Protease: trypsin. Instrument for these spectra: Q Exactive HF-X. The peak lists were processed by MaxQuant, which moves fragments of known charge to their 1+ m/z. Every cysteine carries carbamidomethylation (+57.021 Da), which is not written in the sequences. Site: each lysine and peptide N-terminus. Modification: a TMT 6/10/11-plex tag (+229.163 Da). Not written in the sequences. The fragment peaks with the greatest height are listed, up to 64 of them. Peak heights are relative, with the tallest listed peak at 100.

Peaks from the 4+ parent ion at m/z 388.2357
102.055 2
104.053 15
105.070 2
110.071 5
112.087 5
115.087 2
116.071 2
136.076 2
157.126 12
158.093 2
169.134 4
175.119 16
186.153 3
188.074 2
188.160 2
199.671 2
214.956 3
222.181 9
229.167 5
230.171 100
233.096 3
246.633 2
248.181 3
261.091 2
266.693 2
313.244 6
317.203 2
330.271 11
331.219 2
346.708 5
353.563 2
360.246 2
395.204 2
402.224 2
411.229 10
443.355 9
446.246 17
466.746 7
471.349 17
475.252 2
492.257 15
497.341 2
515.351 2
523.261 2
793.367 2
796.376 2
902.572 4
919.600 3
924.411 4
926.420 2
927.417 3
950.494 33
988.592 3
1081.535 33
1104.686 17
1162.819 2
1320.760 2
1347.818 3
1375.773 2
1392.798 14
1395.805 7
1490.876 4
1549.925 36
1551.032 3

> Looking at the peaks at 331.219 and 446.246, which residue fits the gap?
The two peaks differ by 115.027; this matches aspartate (D), residue mass 115.027.

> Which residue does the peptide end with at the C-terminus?
R, that is, arginine.

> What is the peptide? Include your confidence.
TDVKRPGYR, 0.99

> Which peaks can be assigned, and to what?
* 175.119 = y1
* 395.204 = y3
* 492.257 = y4
* 246.633 = y4²⁺
* 1104.686 = y7
* 331.219 = b1
* 446.246 = b2
* 902.572 = b4
* 353.563 = b5³⁺
* 158.093 = y1-NH3
* 988.592 = y6-NH3
* 1549.925 = precursor
* 112.087 = imm. R-NH3
* 136.076 = imm. Y
* 230.171 = whole tag